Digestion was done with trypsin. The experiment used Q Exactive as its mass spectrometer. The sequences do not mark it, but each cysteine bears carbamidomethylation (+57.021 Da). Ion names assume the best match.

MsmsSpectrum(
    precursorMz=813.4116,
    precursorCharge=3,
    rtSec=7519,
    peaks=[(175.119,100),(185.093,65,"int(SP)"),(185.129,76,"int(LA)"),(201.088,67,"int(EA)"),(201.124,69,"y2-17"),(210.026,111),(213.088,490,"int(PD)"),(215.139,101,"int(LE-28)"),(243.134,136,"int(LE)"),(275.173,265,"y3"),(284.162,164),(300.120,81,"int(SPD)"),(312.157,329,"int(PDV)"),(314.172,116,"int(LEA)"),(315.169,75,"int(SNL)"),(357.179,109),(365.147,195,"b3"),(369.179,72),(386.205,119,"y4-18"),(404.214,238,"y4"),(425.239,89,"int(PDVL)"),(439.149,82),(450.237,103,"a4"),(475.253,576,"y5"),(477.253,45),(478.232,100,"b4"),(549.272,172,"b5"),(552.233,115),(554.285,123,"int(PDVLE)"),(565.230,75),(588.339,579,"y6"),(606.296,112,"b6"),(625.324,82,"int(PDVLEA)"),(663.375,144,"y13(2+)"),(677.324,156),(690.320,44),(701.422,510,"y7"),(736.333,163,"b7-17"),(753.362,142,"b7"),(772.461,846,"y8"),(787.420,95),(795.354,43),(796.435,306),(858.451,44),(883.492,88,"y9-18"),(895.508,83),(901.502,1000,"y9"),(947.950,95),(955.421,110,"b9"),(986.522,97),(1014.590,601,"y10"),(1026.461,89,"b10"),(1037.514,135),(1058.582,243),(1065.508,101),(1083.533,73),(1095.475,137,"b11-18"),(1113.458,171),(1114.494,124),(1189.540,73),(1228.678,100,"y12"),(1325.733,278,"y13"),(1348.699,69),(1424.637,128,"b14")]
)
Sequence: YSNLAGFSDASPDVLEAILAEGAK (99%)
Modifications: none; Calculated mass: 2437.2013 Da; Mass error: +4.8 ppm; Matched intensity: 75%; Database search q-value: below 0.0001; Stretches of unproven order: Y1-N3, S8-D9, D13-V14, G22-K24